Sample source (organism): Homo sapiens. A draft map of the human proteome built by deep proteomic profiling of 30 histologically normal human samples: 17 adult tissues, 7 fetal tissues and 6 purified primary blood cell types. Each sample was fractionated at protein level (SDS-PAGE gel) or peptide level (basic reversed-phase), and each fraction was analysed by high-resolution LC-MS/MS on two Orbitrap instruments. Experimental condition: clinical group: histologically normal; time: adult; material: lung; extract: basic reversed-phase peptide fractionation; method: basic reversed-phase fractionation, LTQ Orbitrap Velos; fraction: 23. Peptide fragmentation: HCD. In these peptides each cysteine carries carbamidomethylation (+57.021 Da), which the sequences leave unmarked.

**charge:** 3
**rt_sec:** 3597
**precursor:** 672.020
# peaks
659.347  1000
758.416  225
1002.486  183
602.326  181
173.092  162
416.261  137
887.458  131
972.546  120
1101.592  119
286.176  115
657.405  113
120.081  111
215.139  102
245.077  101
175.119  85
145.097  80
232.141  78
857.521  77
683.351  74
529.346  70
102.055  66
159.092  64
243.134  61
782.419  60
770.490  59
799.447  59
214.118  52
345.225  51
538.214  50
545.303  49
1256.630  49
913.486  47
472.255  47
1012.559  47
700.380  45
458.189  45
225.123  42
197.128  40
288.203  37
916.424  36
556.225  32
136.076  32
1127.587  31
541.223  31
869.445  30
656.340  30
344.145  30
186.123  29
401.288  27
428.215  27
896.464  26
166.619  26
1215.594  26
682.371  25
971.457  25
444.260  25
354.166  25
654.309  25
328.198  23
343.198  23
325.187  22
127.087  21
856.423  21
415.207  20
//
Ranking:
- TALWGK(+43.01)VNVDEVGGEALGR | 99%
Modified residues: carbamylation on K6
Molecular formula: C87H140N26O29
Calculated mass: 2013.0280 Da
Share of listed intensity explained: 72%
Bonds covered: 16 of 18
Protein: Hemoglobin subunit beta (HBB, P68871)
Protein's organism: Homo sapiens
Stretches of unproven order: T1-A2, G5-K6
Assigned peaks:
Imm-E 102.055
a2 145.097
Imm-W 159.092
b2 173.092
y1 175.119
internal VN-28 186.123
internal VN 214.118
y2 232.141
internal DE 245.077
b3 286.176
y3-17 328.198
internal VDE 344.145
y3 345.225
internal WGK(+43.01) 415.207
y4 416.261
internal VNVD 428.215
a4 444.260
internal NVDE 458.189
b4 472.255
y5 545.303
y6 602.326
y7 659.347
b6-18 682.371
b6-17 683.351
b6 700.380
y8 758.416
b7-17 782.419
b7 799.447
y16-17^2 856.423
y9-18 869.445
y9 887.458
b8-17 896.464
b8 913.486
y10 1002.486
b9 1012.559
b10 1127.587
y12 1215.594
b11 1256.630